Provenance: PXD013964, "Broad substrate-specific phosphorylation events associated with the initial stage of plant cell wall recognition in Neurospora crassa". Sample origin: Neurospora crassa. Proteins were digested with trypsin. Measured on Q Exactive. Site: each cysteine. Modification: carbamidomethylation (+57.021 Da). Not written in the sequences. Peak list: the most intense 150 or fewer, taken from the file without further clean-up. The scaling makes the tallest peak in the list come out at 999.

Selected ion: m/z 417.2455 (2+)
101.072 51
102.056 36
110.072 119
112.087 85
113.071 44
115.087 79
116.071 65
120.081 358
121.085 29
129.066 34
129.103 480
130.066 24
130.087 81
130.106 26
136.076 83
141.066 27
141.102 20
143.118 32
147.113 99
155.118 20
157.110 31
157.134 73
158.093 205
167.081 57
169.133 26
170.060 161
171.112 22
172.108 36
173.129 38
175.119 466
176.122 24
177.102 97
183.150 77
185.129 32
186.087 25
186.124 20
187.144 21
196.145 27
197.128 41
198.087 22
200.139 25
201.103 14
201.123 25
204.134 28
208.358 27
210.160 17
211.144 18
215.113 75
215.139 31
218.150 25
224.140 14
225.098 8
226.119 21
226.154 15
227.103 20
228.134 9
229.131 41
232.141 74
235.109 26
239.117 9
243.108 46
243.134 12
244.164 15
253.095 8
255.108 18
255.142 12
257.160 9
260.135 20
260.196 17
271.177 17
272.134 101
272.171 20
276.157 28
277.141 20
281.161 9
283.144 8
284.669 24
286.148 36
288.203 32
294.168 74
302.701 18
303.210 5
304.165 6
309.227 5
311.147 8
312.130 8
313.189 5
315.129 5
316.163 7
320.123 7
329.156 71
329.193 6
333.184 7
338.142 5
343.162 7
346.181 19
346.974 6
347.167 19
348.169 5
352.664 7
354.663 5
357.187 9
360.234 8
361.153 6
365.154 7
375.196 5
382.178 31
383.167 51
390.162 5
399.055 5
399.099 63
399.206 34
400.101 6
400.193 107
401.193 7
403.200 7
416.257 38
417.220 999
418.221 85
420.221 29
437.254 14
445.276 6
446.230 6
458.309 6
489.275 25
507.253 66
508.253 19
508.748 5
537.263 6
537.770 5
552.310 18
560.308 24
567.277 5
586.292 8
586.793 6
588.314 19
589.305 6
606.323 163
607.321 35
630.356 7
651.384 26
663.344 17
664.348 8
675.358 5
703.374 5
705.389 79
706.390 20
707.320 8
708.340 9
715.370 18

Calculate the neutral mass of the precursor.
832.476 Da, i.e. (m/z − 1.00728) × 2.

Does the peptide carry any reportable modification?
No, there is none to report.

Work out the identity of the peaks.
112.087 = Imm-R-NH3; 157.110 = y1-H2O; 158.093 = y1-NH3; 175.119 = y1; 176.122 = y1+i; 210.160 = b2-H2O; 211.144 = b2-NH3; 229.131 = y2-NH3; 309.227 = b3-H2O; 316.163 = y3-NH3; 420.221 = y4; 507.253 = y5; 508.253 = y5+i; 588.314 = y6-H2O; 606.323 = y6; 607.321 = y6+i; 705.389 = y7; 706.390 = y7+i

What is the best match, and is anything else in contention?
- KVVSSSAR, 99%